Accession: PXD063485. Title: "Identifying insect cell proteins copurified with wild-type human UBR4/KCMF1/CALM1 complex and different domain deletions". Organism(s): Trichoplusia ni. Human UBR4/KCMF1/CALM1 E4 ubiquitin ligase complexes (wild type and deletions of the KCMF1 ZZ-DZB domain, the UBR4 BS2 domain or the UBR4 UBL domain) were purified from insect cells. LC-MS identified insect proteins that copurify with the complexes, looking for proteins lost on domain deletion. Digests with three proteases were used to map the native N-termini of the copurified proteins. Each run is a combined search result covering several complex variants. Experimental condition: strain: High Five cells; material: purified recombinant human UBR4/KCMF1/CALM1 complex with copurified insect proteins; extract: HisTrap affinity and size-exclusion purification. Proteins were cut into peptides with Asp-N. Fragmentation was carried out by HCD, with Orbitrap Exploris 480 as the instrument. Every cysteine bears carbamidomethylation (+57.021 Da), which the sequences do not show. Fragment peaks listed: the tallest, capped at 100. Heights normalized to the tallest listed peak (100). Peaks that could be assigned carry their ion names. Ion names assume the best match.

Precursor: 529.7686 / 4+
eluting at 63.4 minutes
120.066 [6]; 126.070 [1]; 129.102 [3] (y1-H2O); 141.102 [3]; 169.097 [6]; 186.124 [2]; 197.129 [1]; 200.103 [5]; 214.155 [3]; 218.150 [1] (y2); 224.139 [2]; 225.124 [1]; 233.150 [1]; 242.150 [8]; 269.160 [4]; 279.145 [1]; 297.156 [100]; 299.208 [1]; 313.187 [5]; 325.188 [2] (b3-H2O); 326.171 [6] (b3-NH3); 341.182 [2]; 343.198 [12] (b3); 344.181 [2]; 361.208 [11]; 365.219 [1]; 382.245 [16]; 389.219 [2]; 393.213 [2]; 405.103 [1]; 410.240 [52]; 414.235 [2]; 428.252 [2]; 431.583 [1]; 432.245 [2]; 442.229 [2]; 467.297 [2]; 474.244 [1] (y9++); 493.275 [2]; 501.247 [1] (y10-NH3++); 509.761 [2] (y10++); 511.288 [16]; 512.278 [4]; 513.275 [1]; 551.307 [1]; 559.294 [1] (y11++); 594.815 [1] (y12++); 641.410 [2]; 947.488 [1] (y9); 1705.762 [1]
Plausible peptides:
1. DVKDAVNDAAVAAQEKASDAK [90%]
Chemical formula: C87H146N26O35 | Calculated monoisotopic mass: 2115.0444 Da | Mass error: +0.4 ppm | Bonds covered: 6 of 20 | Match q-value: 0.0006 | Protein match: Ankyrin-1-like isoform X1 (LOC113497879, A0A7E5VYS0) | Residues: 2005-2025 | Species: Trichoplusia ni